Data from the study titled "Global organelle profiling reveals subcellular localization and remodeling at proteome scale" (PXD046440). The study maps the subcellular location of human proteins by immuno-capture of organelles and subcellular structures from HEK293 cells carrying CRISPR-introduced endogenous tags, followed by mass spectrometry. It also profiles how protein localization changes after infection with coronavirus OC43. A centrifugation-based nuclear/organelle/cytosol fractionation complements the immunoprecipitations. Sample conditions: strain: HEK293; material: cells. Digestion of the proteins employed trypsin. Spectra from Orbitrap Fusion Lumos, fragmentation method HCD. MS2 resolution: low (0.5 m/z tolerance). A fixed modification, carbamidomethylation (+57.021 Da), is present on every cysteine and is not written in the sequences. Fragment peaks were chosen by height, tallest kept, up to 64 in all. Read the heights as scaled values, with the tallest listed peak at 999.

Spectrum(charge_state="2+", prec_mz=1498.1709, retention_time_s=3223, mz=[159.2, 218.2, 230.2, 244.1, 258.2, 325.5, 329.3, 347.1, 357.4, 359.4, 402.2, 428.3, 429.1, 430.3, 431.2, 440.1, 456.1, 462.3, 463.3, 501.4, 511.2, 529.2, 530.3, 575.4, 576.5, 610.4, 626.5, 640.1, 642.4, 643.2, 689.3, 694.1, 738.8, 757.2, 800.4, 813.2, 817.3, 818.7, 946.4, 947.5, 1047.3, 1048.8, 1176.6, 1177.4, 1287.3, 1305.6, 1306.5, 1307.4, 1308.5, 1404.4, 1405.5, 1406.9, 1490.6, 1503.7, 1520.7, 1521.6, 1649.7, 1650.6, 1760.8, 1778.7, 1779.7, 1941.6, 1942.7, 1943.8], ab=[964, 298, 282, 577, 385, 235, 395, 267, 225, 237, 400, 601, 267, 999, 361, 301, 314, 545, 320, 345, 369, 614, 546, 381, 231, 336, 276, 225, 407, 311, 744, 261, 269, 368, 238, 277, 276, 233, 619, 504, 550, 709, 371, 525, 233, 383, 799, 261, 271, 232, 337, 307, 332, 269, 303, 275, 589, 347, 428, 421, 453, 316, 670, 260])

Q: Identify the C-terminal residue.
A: Lysine, i.e. K.

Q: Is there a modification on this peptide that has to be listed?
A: No reportable modification.

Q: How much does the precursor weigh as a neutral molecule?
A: The value is 2994.327 Da, the product of (m/z − 1.00728) and 2.

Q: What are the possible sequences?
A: TAAWVLNNGQYEEDVEETEQNLDEAK
Reliability: very strong

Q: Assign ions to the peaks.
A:
- y(2), 218.2
- y(3), 347.1
- y(4), 462.3
- y(5), 575.4
- y(6), 689.3
- y(7), 817.3
- y(8), 946.4
- y(10), 1176.6
- y(11), 1305.6
- y(20) 2+, 1177.4
- b(3), 244.1
- b(4), 430.3
- b(5), 529.2
- b(6), 642.4
- y(7)-NH3, 800.4
- b(5)-H2O, 511.2
- a(4), 402.2
- Imm-W, 159.2
- b(4) M+1, 431.2

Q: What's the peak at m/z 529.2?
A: m/z 529.2 = b(5); the first 5 residues (TAAWV), charge 1+.

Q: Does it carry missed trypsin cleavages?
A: No site was missed.